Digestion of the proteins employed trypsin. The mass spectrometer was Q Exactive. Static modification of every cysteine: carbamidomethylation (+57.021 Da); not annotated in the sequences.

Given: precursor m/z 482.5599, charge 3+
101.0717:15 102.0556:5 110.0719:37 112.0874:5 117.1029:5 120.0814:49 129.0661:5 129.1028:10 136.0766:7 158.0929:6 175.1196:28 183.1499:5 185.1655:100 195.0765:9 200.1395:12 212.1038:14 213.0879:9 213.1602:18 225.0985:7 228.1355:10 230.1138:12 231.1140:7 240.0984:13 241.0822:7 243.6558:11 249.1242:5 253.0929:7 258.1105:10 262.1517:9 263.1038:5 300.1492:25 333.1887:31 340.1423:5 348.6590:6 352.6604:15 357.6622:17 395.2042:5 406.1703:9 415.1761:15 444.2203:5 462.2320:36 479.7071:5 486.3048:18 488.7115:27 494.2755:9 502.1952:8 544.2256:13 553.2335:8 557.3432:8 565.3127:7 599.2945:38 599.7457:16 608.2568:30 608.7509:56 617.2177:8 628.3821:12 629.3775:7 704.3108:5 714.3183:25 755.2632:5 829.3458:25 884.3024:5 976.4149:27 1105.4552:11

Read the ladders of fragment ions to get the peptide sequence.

The precursor m/z of 482.5599 at charge 3+ translates to a neutral mass of 1444.658 Da.

y series from the C-terminal end, starting value H2O + H+ (19.018):
y1 175.1196: +156.1018 = R
y2 262.1517: +87.0321 = S
y3 333.1887: +71.0370 = A
y4 462.2320: +129.0433 = E
y5 599.2945: +137.0625 = H
y6 714.3183: +115.0238 = D
y7 829.3458: +115.0275 = D
y8 976.4149: +147.0691 = F
y9 1105.4552: +129.0403 = E
Final y -> MH+: 340.21 = an unread stretch

These singly charged ions give only part of the sequence: [gap 340.21]EFDDHEASR.

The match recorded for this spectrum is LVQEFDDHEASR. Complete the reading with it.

LVQ accounts for the 340.21 gap (calc. 340.211).
The whole peptide comes to 1444.658 Da, against 1444.658 measured.

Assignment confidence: near certain, 99%
Peak annotations: y1 (175.1196), y2 (262.1517), y3 (333.1887), y4 (462.2320), y5 (599.2945), y5++ (300.1492), y6 (714.3183), y6++ (357.6622), y7 (829.3458), y7++ (415.1761), y8 (976.4149), y8++ (488.7115), y9 (1105.4552), y9++ (553.2335), b2 (213.1602), y1-NH3 (158.0929), y4-H2O (444.2203), y6-H2O++ (348.6590), y7-H2O++ (406.1703), y8-H2O++ (479.7071), y9-H2O++ (544.2256), y10-H2O++ (608.2568), y10-NH3++ (608.7509), a2 (185.1655), internal-VQ-CO (200.1395), internal-DH-CO (225.0985), internal-VQ (228.1355), internal-QE-CO (230.1138), internal-QE-H2O (240.0984), internal-DH (253.0929), internal-QE (258.1105), internal-FD (263.1038), immonium Q (101.0717), immonium E (102.0556), immonium H (110.0719), immonium R-NH3 (112.0874), immonium F (120.0814)